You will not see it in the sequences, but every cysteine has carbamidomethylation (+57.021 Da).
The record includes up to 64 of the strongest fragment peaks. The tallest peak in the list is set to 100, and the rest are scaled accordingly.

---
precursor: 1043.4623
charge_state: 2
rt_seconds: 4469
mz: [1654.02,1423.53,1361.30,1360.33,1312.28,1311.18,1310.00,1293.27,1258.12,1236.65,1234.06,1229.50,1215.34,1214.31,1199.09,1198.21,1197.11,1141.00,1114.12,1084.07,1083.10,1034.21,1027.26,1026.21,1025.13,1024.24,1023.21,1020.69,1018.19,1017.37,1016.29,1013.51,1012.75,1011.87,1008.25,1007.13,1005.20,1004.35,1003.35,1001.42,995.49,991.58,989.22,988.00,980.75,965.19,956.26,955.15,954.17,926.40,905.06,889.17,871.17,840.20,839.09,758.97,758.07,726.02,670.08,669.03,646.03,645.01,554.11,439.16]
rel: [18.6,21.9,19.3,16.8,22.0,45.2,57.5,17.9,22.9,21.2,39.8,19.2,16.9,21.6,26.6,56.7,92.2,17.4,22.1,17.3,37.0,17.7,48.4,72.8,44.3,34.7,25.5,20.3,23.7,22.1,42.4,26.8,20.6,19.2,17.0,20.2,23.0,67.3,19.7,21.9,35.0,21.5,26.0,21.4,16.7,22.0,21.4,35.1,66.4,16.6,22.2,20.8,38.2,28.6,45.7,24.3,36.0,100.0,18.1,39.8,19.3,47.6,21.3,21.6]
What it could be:
1) EFGVDDLLNEDLGN[Deamidated]DYEK (95%)
Monoisotopic mass: 2084.9062 Da
Precursor mass error: +1.8 ppm
Matched intensity: 41%
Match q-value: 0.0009
Observed mass: 2084.910 Da
Assignments: 726.02 -> y6, 1197.11 -> y10, 954.17 -> y8, 1198.21 -> y10 iso1, 645.01 -> b6-H2O, 839.09 -> y7, 669.03 -> y5, 871.17 -> b8-H2O, 1083.10 -> y9, 758.07 -> b7-H2O, 955.15 -> y8 iso1, 840.20 -> y7 iso1, 1423.53 -> y12, 554.11 -> y4, 889.17 -> b8, 1003.35 -> b9, 646.03 -> b6-H2O iso1, 670.08 -> y5 iso1, 1293.27 -> y11-NH3, 1034.21 -> precursor-H2O²⁺, 1084.07 -> y9 iso1, 1360.33 -> b12

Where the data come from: The protein sample was treated with trypsin for digestion. Acquired with CID fragmentation. Fragment tolerance: 0.5 m/z.